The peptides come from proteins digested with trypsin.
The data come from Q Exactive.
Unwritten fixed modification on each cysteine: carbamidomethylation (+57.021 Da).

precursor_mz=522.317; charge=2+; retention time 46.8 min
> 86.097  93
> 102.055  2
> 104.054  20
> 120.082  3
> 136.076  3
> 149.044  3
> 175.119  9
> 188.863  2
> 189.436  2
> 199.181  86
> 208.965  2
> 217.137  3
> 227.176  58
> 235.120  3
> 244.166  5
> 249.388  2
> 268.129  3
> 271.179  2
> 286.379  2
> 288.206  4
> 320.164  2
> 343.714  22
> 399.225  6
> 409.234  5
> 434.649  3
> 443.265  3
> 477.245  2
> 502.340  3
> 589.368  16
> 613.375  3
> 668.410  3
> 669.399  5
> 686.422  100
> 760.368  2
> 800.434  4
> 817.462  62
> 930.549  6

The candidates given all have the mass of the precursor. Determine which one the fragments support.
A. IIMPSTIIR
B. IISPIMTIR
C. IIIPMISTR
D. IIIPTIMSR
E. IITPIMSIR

A
Tally of matched b and y ions: 10 for A, 6 for B, 5 for C, 5 for D and 7 for E.

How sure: confident, 99%
Labelled peaks: 86.097 Imm-L/I, 104.054 Imm-M, 175.119 y1, 199.181 a2, 227.176 b2, 271.179 y2-NH3, 288.206 y2, 343.714 y6++, 399.225 internal-PSTI, 409.234 y7++, 502.340 y4, 589.368 y5, 668.410 y6-H2O, 669.399 y6-NH3, 686.422 y6, 800.434 y7-NH3, 817.462 y7, 930.549 y8